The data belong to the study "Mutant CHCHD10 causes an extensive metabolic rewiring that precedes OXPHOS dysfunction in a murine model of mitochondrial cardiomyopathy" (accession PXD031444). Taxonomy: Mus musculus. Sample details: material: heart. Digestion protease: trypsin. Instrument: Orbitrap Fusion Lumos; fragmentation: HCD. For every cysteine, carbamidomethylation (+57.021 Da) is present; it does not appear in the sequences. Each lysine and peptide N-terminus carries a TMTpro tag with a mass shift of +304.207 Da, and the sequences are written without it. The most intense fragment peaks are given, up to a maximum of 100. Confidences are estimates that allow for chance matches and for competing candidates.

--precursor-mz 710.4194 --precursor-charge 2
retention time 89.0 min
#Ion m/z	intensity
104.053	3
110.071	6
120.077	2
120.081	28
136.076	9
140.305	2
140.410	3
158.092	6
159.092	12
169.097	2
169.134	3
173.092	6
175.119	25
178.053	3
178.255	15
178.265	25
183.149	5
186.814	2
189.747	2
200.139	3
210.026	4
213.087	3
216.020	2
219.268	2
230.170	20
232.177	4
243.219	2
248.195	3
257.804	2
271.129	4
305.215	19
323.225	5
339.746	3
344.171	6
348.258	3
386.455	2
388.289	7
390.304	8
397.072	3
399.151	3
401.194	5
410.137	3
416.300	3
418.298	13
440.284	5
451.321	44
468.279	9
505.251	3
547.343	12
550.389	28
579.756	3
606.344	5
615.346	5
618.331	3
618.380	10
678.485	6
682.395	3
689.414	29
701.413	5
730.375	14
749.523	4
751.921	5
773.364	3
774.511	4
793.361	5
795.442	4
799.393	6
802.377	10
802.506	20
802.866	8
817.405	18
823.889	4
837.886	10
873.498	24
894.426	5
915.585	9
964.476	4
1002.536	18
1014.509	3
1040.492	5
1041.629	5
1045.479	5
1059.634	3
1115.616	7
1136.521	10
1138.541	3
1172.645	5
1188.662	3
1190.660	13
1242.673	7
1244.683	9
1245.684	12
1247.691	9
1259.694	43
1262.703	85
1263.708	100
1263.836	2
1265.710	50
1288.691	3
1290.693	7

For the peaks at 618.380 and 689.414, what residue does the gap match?
The two peaks differ by 71.034; this matches alanine (A), residue mass 71.037.

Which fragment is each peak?
175.12 [y1 +R] | 505.25 [y4 +SGW] | 618.33 [y5 +L] | 873.50 [y8 +AAI] | 1002.54 [y9 +E] | 418.30 [b1 +L] | 547.34 [b2 +E] | 618.38 [b3 +A] | 689.41 [b4 +A] | 802.51 [b5 +I] | 915.59 [b6 +L] | 1059.63 [b8 +SG] | 158.09 [y1-NH3] | 344.17 [y2-NH3] | 401.19 [y3-NH3] | 1041.63 [b8-H2O] | 390.30 [a1] | 701.41 [precursor-H2O^2] | 159.09 [immonium W] | 305.22 [cleaved tag]

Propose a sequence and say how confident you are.
LEAAILSGWR (prob. 99%)

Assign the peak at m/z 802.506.
The ion observed at m/z 802.506 is b5. It represents the first 5 residues (LEAAI), charge 1+.

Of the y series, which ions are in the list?
y1, y4, y5, y8 and y9.